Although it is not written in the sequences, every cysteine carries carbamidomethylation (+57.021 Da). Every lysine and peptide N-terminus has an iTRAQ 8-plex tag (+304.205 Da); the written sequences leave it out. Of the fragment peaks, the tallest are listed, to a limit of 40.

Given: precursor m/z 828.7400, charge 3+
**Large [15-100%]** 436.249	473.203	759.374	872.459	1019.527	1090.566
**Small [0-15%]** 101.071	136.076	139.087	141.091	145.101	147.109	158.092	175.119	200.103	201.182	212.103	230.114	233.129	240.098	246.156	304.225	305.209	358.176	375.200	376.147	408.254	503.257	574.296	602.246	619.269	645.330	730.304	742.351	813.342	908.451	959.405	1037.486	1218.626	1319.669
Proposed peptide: MPPYDEQTQAFINAAQEAR
Posterior probability: 99%
Also possible: n/a
Precursor error: -3.1 ppm
Share of listed intensity explained: 81%
Cleavages seen: 15 of 18
Precursor neutral mass: 2483.198 Da
Residues whose order the peaks leave open: P2-D5
Annotation: 101.07 imm(Q), 136.08 imm(Y), 158.09 y1-NH3, 175.12 y1, 200.10 int QA, 212.10 int QT-H2O, 230.11 int QT, 246.16 y2, 358.18 y3-NH3, 375.20 y3, 408.25 a1, 436.25 b1, 473.20 int PPYD, 503.26 y4, 574.30 y5, 602.25 int PPYDE, 645.33 y6, 730.30 int PPYDEQ, 742.35 y7-NH3, 759.37 y7, 872.46 y8, 908.45 b5, 1019.53 y9, 1037.49 b6, 1090.57 y10, 1218.63 y11, 1319.67 y12

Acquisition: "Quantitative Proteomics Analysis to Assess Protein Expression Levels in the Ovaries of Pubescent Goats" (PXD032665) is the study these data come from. Organism of origin: Capra hircus. Recorded for this sample: strain: Anhui white goat; material: ovary; itraq mix: prepubertal and pubertal ovaries. The digestion used trypsin. Mass spectrometer used: Q Exactive HF.